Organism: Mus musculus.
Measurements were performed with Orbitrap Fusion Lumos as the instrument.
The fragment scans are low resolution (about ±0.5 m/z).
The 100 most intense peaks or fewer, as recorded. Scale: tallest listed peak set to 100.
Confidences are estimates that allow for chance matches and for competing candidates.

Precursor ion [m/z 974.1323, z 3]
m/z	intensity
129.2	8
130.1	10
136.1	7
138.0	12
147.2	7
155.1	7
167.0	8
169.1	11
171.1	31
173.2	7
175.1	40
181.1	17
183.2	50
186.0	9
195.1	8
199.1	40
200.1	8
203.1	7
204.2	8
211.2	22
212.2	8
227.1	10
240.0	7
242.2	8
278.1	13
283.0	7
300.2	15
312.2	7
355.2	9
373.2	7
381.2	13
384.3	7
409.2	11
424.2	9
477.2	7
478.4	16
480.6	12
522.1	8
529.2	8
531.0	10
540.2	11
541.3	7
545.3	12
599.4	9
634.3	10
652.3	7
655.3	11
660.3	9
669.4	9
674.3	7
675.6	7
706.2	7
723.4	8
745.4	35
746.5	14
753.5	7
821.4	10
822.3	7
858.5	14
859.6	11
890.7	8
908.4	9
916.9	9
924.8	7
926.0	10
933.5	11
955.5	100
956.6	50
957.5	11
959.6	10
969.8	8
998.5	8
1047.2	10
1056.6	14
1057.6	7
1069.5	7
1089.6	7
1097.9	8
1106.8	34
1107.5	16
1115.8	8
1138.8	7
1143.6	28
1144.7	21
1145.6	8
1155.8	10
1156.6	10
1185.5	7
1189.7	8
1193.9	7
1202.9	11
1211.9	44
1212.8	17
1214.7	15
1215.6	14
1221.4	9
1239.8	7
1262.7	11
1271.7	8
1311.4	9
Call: MAPTPIPTRS(ph)PSDSSTASTPIAEQIER
Confidence: low, 50%
Alternatives: MAPTPIPTRSPSDS(ph)STASTPIAEQIER, very low, 10%; MAPTPIPTRSPS(ph)DSSTASTPIAEQIER, very low, 10%; MAPTPIPTRSPSDSS(ph)TASTPIAEQIER, very low, 10%
Same sequence; the site is what is uncertain.
From protein: Drebrin (Dbn1, Q9QXS6)
Neutral mass: 2919.375 Da
Peaks accounted for for the first candidate:
y1 or a2 175.1
b2 203.1
b3 300.2
y8^2 478.4
y4 545.3
y5 674.3
y6 745.4
y6 M+1 746.5
y7 858.5
y8 955.5
y8 M+1 956.6
y9 1056.6
y9 M+1 1057.6
y20^2 or y21-H3PO4^2 1106.8
y10 1143.6
y10 M+1 1144.7
y21^2 1155.8
y22^2 or y23-H3PO4^2 1211.9
y11 1214.7
y11 M+1 1215.6
y24^2 1311.4